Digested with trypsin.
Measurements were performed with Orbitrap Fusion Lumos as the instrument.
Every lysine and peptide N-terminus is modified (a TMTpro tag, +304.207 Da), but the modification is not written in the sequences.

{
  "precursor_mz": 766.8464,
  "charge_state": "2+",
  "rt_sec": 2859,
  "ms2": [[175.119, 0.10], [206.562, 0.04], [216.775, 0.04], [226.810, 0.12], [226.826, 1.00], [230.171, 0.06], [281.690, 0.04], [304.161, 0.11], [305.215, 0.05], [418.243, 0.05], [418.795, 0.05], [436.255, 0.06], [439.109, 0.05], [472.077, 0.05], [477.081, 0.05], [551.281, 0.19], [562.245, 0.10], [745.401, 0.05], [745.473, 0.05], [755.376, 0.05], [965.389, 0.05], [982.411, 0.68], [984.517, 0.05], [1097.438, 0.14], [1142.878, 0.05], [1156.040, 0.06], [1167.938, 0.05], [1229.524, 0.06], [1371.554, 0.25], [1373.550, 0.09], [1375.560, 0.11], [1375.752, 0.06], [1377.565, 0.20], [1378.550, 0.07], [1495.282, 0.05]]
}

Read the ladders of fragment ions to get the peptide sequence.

The 2+ precursor ion, m/z 766.8464, has neutral mass 1531.678 Da.

y ions: C-terminus first, starting mass water plus a proton (19.018):
y1 175.119: +156.101 = R
y2 304.161: +129.042 = E
y4 562.245: +258.084 = maybe E + E
y? 982.411: +420.166 = a gap (residues unknown)
y? 1097.438: +115.027 = maybe D
Step from the final y ion to the whole peptide (MH+): 435.25 = M with the terminal +304.21

Stepping through the b ions from the N-terminus, beginning from a proton (1.007):
b1 436.255: +435.248 = M with the terminal +304.21
b2 551.281: +115.026 = maybe D
b4 755.376: +204.095 = possibly F + G
b? 1229.524: +474.148 = a gap (residues unknown)
Subtract the last b ion from the whole peptide (MH+, less water): 285.15 = possibly E + R, or V + W

The complement of y 562.245 lies 216.07 from b 755.376: possibly D + T, or E + S

Putting the steps together: M[115.026][204.095][216.07][258.084]ER. This is not a full sequence.

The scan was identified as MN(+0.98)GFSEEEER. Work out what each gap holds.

N(+0.98) accounts for the 115.026 gap (calc. 115.027).
GF accounts for the 204.095 gap (calc. 204.090).
SE accounts for the 216.07 gap (calc. 216.075).
EE accounts for the 258.084 gap (calc. 258.085).
The peptide's calculated mass is 1531.679 Da.

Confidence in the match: almost certain
Labelled peaks: 175.119 (y1) | 304.161 (y2) | 305.215 (intact tag) | 436.255 (b1) | 551.281 (b2) | 562.245 (y4) | 755.376 (b4) | 965.389 (y8-NH3) | 982.411 (y8) | 1097.438 (y9) | 1229.524 (b8)